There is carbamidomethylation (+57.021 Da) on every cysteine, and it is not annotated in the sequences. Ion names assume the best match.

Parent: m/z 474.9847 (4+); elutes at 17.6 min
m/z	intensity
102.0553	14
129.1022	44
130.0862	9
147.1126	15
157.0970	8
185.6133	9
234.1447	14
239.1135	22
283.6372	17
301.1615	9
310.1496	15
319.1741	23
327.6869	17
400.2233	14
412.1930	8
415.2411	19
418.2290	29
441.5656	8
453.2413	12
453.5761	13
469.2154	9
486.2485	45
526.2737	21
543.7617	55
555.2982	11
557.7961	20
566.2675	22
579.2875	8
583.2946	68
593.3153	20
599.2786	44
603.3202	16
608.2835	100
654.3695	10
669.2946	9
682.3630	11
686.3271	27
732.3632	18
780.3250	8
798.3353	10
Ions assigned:
ion	m/z
imm. E	102.0553
y1-H2O	129.1022
y1-NH3	130.0862
y1	147.1126
internal-GV	157.0970
y2	234.1447
b6-NH3 2+	283.6372
b3	301.1615
y7 2+	400.2233
y4	418.2290
y9 2+	486.2485
b5	526.2737
y10 2+	543.7617
a6	555.2982
b6-NH3	566.2675
b6	583.2946
y11-H2O 2+	599.2786
y11 2+	608.2835
a7	654.3695
b7	682.3630
y13 2+	686.3271
Peptide call: SRGPQGVEDGDRPQPSSK
Chance of being right: 99%
Mods: none; Elemental formula: C76H125N27O30; Error: +0.6 ppm; Intensity explained: 69%; Backbone bonds with an ion: 10 of 17; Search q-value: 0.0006; Source protein: Corrinoid adenosyltransferase MMAB (MMAB, Q96EY8); Protein positions: 34-51; Taxon: Homo sapiens; Cleavage: one end was not made by the enzyme

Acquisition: Organism of origin: Homo sapiens. Sample details: material: brain; extract: sarkosyl-insoluble fraction; method: label-free LC-MS/MS, Q Exactive Plus. Digested with trypsin. Fragmented using HCD.